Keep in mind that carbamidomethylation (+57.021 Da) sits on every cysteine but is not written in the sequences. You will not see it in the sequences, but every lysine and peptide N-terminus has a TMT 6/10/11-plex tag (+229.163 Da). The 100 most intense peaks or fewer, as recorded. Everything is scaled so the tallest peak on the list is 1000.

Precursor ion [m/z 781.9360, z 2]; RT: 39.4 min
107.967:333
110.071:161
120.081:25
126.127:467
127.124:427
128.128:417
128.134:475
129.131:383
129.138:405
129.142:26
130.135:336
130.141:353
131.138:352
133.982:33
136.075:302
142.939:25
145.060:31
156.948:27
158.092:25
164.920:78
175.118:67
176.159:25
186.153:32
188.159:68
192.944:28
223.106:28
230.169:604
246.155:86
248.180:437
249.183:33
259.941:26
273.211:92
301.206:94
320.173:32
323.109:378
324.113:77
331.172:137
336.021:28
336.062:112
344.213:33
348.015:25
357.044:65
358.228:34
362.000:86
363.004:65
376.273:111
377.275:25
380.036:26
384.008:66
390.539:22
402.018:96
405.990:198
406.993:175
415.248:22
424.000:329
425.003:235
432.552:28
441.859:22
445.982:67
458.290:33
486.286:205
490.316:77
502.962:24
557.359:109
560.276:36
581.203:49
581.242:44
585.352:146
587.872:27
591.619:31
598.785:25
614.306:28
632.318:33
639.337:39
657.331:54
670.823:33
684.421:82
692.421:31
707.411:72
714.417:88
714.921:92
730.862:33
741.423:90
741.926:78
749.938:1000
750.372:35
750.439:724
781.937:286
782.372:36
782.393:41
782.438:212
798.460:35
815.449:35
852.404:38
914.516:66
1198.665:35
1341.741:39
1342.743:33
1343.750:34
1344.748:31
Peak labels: 376.273 is y1 | 490.316 is y2 | 301.206 is b1 | 358.228 is b2 | 486.286 is b3 | 585.352 is b4 | 684.421 is b5 | 798.460 is b6 | 815.449 is y5-CH4SO | 914.516 is y6-CH4SO | 1198.665 is y9-CH4SO | 273.211 is a1 | 458.290 is a3 | 557.359 is a4 | 749.938 is parent-CH4SO++ | 781.937 is parent++ | 230.169 is tag ion | 126.127 is reporter ion | 127.124 is reporter ion | 128.128 is reporter ion | 128.134 is reporter ion | 129.131 is reporter ion | 129.138 is reporter ion | 129.142 is reporter ion | 130.135 is reporter ion | 130.141 is reporter ion | 131.138 is reporter ion | 377.275 is y1 M+1 | 750.439 is parent-CH4SO++ M+1 | 782.438 is parent++ M+1
Match: AGQVVNQM(ox)NK
Assignment confidence: 90%
Runners-up: nothing close
Mass error: -5.0 ppm; Share of listed intensity explained: 59%; Bonds covered: 8 of 9; Organism: Mus musculus; Order taken from the database: Q7-M8

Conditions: Sample species: Mus musculus. Sample details: material: CD4+ T cell blasts; extract: streptavidin affinity purification; mixed: p110δ-AviTag vs control pull-down, unstimulated vs TCR-stimulated. Proteins were cut into peptides with trypsin. Mass spectrometer: Q Exactive Plus. Fragmentation method: HCD.